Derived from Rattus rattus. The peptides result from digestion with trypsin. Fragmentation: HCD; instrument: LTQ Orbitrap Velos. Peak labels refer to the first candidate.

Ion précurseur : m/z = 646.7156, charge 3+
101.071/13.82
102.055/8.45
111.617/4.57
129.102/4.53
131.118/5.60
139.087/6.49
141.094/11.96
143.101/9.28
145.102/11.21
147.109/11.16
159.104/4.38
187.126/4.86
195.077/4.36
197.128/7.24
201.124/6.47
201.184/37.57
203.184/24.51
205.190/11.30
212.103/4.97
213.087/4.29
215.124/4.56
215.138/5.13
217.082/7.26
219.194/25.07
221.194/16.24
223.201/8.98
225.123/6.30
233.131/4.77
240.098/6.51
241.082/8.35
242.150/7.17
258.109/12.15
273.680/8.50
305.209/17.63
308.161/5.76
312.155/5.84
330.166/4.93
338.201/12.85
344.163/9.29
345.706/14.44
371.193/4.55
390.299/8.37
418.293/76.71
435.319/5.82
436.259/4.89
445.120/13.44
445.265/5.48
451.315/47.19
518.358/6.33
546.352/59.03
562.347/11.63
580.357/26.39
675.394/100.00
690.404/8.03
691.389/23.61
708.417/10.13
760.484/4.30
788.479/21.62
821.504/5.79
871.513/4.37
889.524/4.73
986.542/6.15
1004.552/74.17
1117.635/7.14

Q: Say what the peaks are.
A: [(101.071, "imm. Q"), (102.055, "imm. E"), (197.128, "int(LT-H2O)"), (215.138, "int(LT)"), (217.082, "int(TD)"), (240.098, "int(QE-H2O)"), (242.150, "int(LQ)"), (258.109, "int(QE)"), (305.209, "whole tag"), (312.155, "int(LTD-H2O)"), (330.166, "int(LTD)"), (345.706, "y(3)-H2O++"), (371.193, "int(QEL)"), (390.299, "a(1)"), (418.293, "b(1)"), (451.315, "y(1)"), (518.358, "a(2)"), (546.352, "b(2)"), (562.347, "y(2)-H2O"), (580.357, "y(2)"), (675.394, "b(3)"), (690.404, "y(3)-H2O"), (691.389, "y(3)-NH3"), (708.417, "y(3)"), (760.484, "a(4)"), (788.479, "b(4)"), (821.504, "y(4)"), (871.513, "b(5)-H2O"), (889.524, "b(5)"), (986.542, "b(6)-H2O"), (1004.552, "b(6)"), (1117.635, "b(7)")]

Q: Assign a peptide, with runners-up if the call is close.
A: [iTRAQ8plex]-LQELTDLLQEK[iTRAQ8plex] - near certain